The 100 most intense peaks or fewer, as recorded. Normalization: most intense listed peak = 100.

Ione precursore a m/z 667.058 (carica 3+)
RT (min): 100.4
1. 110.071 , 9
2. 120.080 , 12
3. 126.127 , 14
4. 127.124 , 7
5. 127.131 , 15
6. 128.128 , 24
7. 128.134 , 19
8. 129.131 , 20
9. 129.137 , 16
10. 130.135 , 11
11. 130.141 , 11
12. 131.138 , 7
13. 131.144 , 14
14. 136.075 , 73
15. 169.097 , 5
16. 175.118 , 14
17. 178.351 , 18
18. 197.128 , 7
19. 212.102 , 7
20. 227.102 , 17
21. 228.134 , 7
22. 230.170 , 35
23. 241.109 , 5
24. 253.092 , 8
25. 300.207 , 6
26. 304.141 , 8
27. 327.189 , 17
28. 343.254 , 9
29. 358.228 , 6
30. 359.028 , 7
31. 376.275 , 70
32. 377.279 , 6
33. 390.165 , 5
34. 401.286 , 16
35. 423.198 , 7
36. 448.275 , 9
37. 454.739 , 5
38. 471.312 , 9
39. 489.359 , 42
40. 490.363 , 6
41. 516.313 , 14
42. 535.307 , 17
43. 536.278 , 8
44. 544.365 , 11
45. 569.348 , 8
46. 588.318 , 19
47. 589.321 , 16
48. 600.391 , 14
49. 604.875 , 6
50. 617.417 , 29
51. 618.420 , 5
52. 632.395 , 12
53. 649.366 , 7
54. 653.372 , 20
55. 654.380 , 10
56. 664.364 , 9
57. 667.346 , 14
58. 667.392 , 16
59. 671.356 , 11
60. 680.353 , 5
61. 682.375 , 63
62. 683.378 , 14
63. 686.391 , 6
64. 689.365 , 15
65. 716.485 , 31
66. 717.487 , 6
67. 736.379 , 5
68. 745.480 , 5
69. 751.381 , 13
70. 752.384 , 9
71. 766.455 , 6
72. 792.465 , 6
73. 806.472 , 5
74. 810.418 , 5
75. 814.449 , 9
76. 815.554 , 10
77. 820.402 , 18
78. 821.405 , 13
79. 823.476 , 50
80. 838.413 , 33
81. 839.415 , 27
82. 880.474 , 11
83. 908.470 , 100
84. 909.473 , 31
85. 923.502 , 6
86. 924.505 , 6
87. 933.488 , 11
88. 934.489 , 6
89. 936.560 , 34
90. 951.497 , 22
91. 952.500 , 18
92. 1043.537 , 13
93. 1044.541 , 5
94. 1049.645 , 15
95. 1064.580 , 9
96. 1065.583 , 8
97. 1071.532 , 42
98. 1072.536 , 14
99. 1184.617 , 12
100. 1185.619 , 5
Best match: (tmt)-FASFPEYLVVQIK(tmt)
Confidence in the match: 0.99
Mods: a TMT 6/10/11-plex tag on the N-terminus and a TMT 6/10/11-plex tag on K13
Monoisotopic mass: 1998.1596 Da
Bond coverage: 10 of 12
Measured neutral mass: 1998.152 Da
Order not fixed by the main ion series: F1-A2, P5-E6
Explained peaks: immonium F = 120.080; reporter ion = 126.127; reporter ion = 127.124; reporter ion = 127.131; reporter ion = 128.128; reporter ion = 128.134; reporter ion = 129.131; reporter ion = 129.137; reporter ion = 130.135; reporter ion = 130.141; reporter ion = 131.138; reporter ion = 131.144; immonium Y = 136.075; internal PE = 227.102; internal VQ = 228.134; intact tag = 230.170; y(1) = 376.275; y(1) isotope = 377.279; internal PEY = 390.165; b(2) = 448.275; y(2) = 489.359; y(2) isotope = 490.363; b(3) = 535.307; y(3)-NH3 = 600.391; y(3) = 617.417; y(3) isotope = 618.420; a(4) = 654.380; b(4)-H2O = 664.364; b(4) = 682.375; b(4) isotope = 683.378; y(4) = 716.485; y(4) isotope = 717.487; y(5) = 815.554; a(6) = 880.474; b(6) = 908.470; b(6) isotope = 909.473; a(7) = 1043.537; a(7) isotope = 1044.541; b(7) = 1071.532; b(7) isotope = 1072.536; b(8) = 1184.617; b(8) isotope = 1185.619
Apparently also in the isolation window: (tmt)-IMDYSLLLGIHDIIR/3 at m/z 667.72, with y(1) = 175.118; y(3) = 401.286; y(4) = 516.313; b(3) = 589.321; y(5) = 653.372; b(4) = 752.384; y(6) = 766.455; y(7) = 823.476; b(5) = 839.415; y(8) = 936.560; b(6) = 952.500; y(9) = 1049.645; b(7) = 1065.583

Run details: Organisms in this study: Homo sapiens and Mus musculus. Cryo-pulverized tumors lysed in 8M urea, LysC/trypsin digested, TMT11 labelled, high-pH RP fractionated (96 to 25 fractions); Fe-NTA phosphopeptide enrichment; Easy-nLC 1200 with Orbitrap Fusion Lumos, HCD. Conditions of this sample: material: patient-derived xenograft tumor; clinical group: ER-positive breast cancer; fraction: 05. enzyme=trypsin. Dissociation method: HCD.